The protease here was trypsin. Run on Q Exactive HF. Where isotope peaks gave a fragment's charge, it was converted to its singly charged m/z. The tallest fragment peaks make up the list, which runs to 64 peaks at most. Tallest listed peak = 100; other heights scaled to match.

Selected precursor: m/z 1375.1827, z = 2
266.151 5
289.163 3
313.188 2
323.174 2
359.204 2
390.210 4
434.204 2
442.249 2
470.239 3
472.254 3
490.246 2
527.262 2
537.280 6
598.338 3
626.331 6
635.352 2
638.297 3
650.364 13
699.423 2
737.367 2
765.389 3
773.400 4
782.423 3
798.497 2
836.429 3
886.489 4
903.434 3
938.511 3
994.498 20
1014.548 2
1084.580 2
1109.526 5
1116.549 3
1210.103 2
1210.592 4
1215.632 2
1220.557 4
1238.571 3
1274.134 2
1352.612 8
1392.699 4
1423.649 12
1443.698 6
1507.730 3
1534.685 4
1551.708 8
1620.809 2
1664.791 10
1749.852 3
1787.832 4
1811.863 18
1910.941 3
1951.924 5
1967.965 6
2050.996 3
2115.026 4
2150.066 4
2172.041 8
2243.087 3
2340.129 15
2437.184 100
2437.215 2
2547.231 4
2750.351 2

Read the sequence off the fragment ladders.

The precursor at m/z 1375.1827 with charge 2+ has a neutral mass of 2748.351 Da.

y series (read from the C-terminus; start 19.018, water plus a proton):
y(n) 289.163: +270.145 = maybe N + R; order not shown
y(n) 390.210: +101.047 = T
y(n) 537.280: +147.070 = F
y(n) 650.364: +113.084 = L/I
y(n) 765.389: +115.025 = D
y(n) 836.429: +71.040 = A
y(n) 994.498: +158.069 = maybe A + S, or G + T; order not shown
y(n) 1109.526: +115.028 = D
y(n) 1238.571: +129.045 = E
y(n) 1352.612: +114.041 = N
y(n) 1423.649: +71.037 = A
y(n) 1551.708: +128.059 = Q
y(n) 1664.791: +113.083 = L/I
y(n) 1811.863: +147.072 = F
y(n) 1910.941: +99.078 = V
y(n) 1967.965: +57.024 = G
y(n) 2115.026: +147.061 = F
y(n) 2172.041: +57.015 = G
y(n) 2243.087: +71.046 = A
y(n) 2340.129: +97.042 = P
y(n) 2437.184: +97.055 = P
Last y ion to whole peptide (MH+): 312.17 = residues left unassigned

b series, read from the N-terminus, beginning at a proton (1.007):
b(n) 313.188: +312.181 = residues left unassigned
b(n) 635.352: +322.164 = residues left unassigned
b(n) 782.423: +147.071 = F
b(n) 938.511: +156.088 = maybe R, or G + V; order not shown

These singly charged ions give only part of the sequence: [312.181]PPAGFGVFLQANED[158.069]ADLFT[270.145]. Each L may be isoleucine.

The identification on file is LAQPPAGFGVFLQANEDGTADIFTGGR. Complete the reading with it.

312.181: LAQ, 312.180 by calculation
158.069: GT, 158.069 by calculation
270.145: GGR, 270.144 by calculation
The whole peptide comes to 2748.351 Da, against 2748.351 measured.

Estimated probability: 99%
Peak identities:
- 289.163: y3
- 390.210: y4
- 537.280: y5
- 650.364: y6
- 765.389: y7
- 836.429: y8
- 994.498: y10
- 1109.526: y11
- 1238.571: y12
- 1352.612: y13
- 1423.649: y14
- 1551.708: y15
- 1664.791: y16
- 1811.863: y17
- 1910.941: y18
- 1967.965: y19
- 2115.026: y20
- 2172.041: y21
- 2243.087: y22
- 2340.129: y23
- 2437.184: y24
- 313.188: b3
- 635.352: b7
- 782.423: b8
- 938.511: b10
- 1220.557: y12-18
- 1534.685: y15-17
- 1210.592: y24-17^2+
- 2547.231: y25-18
- 266.151: int PPA
- 323.174: int QPP
- 470.239: int PPAGF
- 527.262: int PPAGFG